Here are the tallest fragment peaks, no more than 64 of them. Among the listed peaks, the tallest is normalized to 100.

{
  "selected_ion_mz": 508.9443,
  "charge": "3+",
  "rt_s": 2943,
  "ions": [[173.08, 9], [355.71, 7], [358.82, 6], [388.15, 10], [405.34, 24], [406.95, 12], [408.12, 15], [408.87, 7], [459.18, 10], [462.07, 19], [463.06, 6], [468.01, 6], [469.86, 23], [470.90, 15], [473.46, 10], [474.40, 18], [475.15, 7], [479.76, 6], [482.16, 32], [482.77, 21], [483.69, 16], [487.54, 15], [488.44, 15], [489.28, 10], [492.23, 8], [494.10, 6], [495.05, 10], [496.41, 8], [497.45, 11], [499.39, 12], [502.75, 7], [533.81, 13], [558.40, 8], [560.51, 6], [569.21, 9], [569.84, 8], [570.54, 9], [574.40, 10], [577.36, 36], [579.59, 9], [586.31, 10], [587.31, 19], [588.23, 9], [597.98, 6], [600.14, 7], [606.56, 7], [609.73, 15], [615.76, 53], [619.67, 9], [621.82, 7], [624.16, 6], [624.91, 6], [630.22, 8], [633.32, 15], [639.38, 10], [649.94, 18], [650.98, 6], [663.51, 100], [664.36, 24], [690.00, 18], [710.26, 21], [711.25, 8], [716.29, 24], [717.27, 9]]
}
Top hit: [Carbamidomethyl]-THLPGFVEQAGALK, probability 0.60; or TH[Carbamidomethyl]LPGFVEQAGALK, probability 0.15
Observed mass: 1523.811 Da
Matched peaks under the best match:
388.15: y4+
459.18: y5+
587.31: y6+
716.29: y7+
358.82: y7++
408.12: y8++
482.16: y9++
615.76: y12++
710.26: b6+
355.71: b6++
405.34: b7++
469.86: b8++
533.81: b9++
597.98: b11++
633.32: b12++
690.00: b13++
569.21: b10++ or y6-H2O+
588.23: y6+ isotope
711.25: b6+ isotope
717.27: y7+ isotope

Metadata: The sample: material: liver. Protein cleavage by trypsin. The fragmentation method was CID. Fragments were measured at unit resolution, so match them within 0.5 m/z.